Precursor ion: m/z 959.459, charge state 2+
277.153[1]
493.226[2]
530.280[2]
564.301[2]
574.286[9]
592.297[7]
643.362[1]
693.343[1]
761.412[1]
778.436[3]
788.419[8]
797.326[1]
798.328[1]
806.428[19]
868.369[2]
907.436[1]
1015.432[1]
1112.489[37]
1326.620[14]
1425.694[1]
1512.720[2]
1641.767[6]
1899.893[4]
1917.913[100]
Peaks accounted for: 797.326: y6 | 868.369: y7 | 1015.432: y8 | 1112.489: y9 | 1326.620: y10 | 1425.694: y11 | 1512.720: y12 | 1641.767: y13 | 277.153: b2 | 493.226: b4 | 592.297: b5 | 806.428: b6 | 574.286: b5-H2O | 788.419: b6-H2O | 564.301: a5 | 778.436: a6 | 1917.913: precursor | 530.280: int. ESVK(+86.04)
Possible identities:
- YLESVK(+86.04)PFANEDEYK 0.90
Modifications: hydroxyisobutyrylation on K6
Chemical formula: C88H128N18O30
Matched intensity: 96%
Source protein: Peroxisomal carnitine O-octanoyltransferase (Crot, Q9DC50)
Order not fixed by the main ion series: Y1-L2, N10-K15

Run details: organism=Mus musculus. Conditions of this sample: material: kidney. Enzyme used for proteolysis: trypsin. For these measurements the instrument was timsTOF Pro. These are deconvoluted peaks, so an ion of higher charge, the precursor included, can appear at its 1+ m/z.